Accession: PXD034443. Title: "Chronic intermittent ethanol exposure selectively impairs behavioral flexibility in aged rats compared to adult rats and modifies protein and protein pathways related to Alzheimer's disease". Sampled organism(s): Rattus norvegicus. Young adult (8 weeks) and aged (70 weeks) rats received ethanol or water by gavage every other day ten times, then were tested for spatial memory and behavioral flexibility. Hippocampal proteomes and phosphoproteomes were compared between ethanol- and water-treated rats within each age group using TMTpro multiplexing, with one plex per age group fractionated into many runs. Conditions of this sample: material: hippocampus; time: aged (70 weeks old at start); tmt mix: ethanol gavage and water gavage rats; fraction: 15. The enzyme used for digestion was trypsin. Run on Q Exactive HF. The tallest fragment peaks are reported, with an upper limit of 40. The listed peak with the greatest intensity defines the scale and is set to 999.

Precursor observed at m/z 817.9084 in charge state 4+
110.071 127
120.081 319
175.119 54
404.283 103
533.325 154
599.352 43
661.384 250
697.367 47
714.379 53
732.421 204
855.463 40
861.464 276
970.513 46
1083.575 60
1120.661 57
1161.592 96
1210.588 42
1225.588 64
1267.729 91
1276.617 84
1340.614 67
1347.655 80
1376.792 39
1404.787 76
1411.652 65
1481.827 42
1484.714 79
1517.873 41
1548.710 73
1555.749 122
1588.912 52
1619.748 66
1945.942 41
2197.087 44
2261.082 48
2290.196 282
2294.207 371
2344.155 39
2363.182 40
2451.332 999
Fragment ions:
175.119 y1 +R
1225.588 y11
1340.614 y12 +N[+0.9840]
1411.652 y13 +A
1548.710 y14 +H
1619.748 y15 +A
1945.942 y18 +NLV
2261.082 y21 +SDL
404.283 b1 +[+304.2071]-V
533.325 b2 +E
661.384 b3 +Q
732.421 b4 +A
861.464 b5 +E
1210.588 b8 +FSD
599.352 y5-CH4SO
714.379 y6-CH4SO
1161.592 y11-CH4SO
1276.617 y12-CH4SO
1347.655 y13-CH4SO
1484.714 y14-CH4SO
1555.749 y15-CH4SO
2197.087 y21-CH4SO
2344.155 y22-CH4SO
110.071 imm H
120.081 imm F
Ranked matches:
* [+304.2071]-VEQAEFSDLNLVAHAN[+0.9840]GGFSVDM[+15.9949]EVLR (confidence 98%)
Modified residues: a TMTpro tag on the N-terminus, deamidation on N16 and oxidation on M23
Formula: C136[13C]7H223N35[15N]2O48S
Share of listed intensity explained: 53%
Cleavages seen: 14 of 26
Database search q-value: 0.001
Precursor neutral mass: 3267.604 Da
Stretches of unproven order: S7-D8, N10-V12, G17-L26